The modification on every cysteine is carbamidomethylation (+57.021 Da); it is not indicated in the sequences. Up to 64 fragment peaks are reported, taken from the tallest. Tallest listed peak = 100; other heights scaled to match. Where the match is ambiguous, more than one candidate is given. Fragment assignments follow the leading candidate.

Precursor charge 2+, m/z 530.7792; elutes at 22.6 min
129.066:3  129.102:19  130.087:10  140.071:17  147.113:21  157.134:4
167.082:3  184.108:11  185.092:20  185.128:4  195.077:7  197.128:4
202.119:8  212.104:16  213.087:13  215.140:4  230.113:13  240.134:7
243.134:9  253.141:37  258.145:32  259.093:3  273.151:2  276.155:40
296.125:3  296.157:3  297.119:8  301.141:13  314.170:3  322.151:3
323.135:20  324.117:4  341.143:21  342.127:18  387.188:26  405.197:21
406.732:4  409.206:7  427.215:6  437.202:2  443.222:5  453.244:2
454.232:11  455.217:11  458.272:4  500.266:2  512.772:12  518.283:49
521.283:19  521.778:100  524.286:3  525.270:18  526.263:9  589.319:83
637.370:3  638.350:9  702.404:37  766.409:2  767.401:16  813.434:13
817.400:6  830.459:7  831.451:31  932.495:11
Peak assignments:
y1 +K 147.113
y2 +E 276.155
y3 +E 405.197
y4 +L 518.283
y5 +A 589.319
y6 +L 702.404
y7 +Q(deam) 831.451
y8 +T 932.495
b2 +QT 230.113
y1-H2O 129.102
y1-NH3 130.087
y2-H2O 258.145
y3-H2O 387.188
y7-H2O 813.434
b2-H2O 212.104
b2-NH3 213.087
b3-H2O 341.143
b3-NH3 342.127
b4-H2O 454.232
b4-NH3 455.217
b5-H2O 525.270
b6-H2O 638.350
b7-H2O 767.401
a2 202.119
p-H2O^2 521.778
LA-CO internal 157.134
LA internal 185.128
Q(deam)L-CO internal 215.140
Q(deam)L internal 243.134
EE internal 259.093
Q(deam)LA internal 314.170
Top candidate: QTQ(deam)LALEEK
Est. probability: 0.99
Competing matches: nothing close
Modified residues: deamidation on Q3
Calculated monoisotopic mass: 1059.5448 Da
Precursor error: -0.9 ppm
Share of listed intensity explained: 72%
Cleavages seen: 8 of 8
Measured neutral mass: 1059.544 Da
Residues whose order the peaks leave open: none

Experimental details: The material is from Homo sapiens. The proteins underwent trypsin digestion. Which fragmentation method? HCD.